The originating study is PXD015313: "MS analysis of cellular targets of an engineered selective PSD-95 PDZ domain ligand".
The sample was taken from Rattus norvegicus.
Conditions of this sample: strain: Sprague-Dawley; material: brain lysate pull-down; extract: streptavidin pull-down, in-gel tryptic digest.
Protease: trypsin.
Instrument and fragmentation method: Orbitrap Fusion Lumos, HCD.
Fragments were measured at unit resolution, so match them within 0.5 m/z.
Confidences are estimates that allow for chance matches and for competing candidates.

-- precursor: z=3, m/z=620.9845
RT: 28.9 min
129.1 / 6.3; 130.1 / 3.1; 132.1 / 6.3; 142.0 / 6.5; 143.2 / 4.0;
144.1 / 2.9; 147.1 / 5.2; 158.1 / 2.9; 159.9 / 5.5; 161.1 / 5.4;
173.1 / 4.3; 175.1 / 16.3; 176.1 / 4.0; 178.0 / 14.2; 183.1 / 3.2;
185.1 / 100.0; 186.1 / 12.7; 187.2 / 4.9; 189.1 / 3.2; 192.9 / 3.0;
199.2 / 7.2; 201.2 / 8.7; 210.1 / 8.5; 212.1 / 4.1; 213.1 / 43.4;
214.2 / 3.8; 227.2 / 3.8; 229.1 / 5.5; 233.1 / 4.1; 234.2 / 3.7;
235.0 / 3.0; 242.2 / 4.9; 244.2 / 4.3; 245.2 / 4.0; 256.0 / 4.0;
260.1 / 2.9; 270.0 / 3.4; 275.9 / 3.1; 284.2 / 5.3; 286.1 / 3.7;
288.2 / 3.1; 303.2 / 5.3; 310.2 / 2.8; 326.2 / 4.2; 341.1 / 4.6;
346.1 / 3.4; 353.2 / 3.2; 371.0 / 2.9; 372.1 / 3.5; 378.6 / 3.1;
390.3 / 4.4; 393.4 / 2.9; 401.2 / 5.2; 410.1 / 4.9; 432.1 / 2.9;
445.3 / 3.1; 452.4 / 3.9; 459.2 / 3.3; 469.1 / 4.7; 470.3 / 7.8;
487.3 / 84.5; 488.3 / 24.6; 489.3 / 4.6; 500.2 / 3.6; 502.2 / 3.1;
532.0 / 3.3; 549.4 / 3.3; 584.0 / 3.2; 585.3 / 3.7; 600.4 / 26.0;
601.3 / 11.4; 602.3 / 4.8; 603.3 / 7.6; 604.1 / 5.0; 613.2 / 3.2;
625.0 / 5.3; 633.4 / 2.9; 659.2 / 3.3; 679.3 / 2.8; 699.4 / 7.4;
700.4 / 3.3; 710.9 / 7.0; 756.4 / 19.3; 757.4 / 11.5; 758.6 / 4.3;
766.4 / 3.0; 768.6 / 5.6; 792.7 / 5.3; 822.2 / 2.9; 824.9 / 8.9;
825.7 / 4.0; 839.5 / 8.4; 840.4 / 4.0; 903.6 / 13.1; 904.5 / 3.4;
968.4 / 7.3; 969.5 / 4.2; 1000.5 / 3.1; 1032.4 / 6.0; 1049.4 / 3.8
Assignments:
175.1 y1
303.2 y2
390.3 y3
487.3 y4
600.4 y5
699.4 y6
756.4 y7
903.6 y8
824.9 y15++
213.1 b2
326.2 b3
185.1 a2
488.3 y4 isotope
601.3 y5 isotope
757.4 y7 isotope
904.5 y8 isotope
Top candidate: VILDGDSEEM(ox)GVIPSKR (99%)
Modifications: oxidation on M10
Calculated monoisotopic mass: 1859.9299 Da
Intensity explained: 50%
Bonds covered: 10 of 16
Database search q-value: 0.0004
Taxon: Rattus norvegicus
Neutral mass: 1859.932 Da
Residues the ladder does not order: V1-I2, D4-E9